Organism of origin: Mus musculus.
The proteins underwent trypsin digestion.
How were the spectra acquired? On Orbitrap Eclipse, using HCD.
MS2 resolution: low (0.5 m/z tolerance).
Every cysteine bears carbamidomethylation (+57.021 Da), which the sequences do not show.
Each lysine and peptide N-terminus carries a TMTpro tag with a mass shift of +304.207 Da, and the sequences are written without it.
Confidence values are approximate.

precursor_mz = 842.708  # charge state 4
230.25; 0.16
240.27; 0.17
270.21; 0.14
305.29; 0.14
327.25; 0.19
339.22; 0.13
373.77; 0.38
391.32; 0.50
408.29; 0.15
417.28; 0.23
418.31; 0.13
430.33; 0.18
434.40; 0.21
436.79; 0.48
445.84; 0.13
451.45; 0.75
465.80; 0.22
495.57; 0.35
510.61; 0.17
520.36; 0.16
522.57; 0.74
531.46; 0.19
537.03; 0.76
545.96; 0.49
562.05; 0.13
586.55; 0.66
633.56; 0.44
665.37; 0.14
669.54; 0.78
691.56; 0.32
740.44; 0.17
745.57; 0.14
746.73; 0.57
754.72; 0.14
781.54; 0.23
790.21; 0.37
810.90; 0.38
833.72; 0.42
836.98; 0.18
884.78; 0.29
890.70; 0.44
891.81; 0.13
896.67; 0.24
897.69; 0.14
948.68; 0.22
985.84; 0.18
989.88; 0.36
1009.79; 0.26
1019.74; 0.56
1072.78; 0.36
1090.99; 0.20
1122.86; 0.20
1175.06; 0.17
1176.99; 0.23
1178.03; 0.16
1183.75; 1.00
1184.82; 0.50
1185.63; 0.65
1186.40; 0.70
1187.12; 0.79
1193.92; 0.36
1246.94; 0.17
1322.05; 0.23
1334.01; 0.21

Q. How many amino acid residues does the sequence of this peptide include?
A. 29 residues.

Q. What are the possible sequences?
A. TNLLSGVTVSALSADTSLSSSSTGSAFAK - 99%

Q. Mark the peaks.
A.
ion	m/z
y1	451.45
b2	520.36
y2	522.57
y8²⁺	537.03
b3	633.56
y3	669.54
b4	746.73
b5	833.72
y6	884.78
b6	890.70
b6 iso1	891.81
y7	985.84
b7	989.88
y8	1072.78
y10	1246.94
y11	1334.01

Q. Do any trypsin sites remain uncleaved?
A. Zero.

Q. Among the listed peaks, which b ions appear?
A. b2, b3, b4, b5, b6 and b7.